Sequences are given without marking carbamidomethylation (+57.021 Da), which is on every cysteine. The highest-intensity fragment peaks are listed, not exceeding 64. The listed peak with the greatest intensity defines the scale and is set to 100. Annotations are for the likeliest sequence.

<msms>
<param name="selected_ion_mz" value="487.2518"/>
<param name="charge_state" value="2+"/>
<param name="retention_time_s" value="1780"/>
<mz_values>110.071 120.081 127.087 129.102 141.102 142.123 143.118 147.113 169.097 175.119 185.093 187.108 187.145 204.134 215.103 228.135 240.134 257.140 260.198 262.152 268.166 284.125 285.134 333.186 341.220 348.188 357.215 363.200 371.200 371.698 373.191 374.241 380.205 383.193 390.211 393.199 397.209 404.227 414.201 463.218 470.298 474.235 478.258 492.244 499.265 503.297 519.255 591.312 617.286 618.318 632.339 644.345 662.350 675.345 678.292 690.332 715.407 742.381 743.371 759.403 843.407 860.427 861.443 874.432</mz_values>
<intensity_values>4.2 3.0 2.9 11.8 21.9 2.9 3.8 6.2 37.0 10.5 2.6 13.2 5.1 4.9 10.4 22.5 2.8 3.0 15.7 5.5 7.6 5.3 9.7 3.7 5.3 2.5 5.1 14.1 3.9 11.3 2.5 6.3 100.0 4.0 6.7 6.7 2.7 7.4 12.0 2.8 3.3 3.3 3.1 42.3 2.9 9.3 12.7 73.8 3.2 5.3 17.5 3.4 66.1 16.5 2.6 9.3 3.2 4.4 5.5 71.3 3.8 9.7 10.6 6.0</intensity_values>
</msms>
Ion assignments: 141.102 is internal-PA-CO, 169.097 is internal-PA, 175.119 is y1, 187.108 is a2, 215.103 is b2, 262.152 is y2, 268.166 is internal-PAV, 284.125 is internal-DPA, 363.200 is y3, 371.200 is y7-H2O 2+, 380.205 is y7 2+, 383.193 is b4, 397.209 is internal-PAVE, 474.235 is y4-H2O, 492.244 is y4, 591.312 is y5, 644.345 is y6-H2O, 662.350 is y6, 742.381 is y7-NH3, 759.403 is y7, 874.432 is y8
Candidate sequences:
1. VDPAVETSR (0.99)
Molecular formula: C40H68N12O16; Monoisotopic mass: 972.4876 Da; Bond coverage: 8 of 8; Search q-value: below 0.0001; Protein: Dihydropteroate synthase (folP1, P9WND1); Location: 60-68; Protein's organism: Mycobacterium tuberculosis; Observed mass: 972.489 Da; Order taken from the database: none

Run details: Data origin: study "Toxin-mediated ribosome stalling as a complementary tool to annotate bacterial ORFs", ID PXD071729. In terms of species, the sample is from Mycobacterium tuberculosis H37Rv. Proteolysis was carried out with trypsin. The experiment used Orbitrap Eclipse as its mass spectrometer.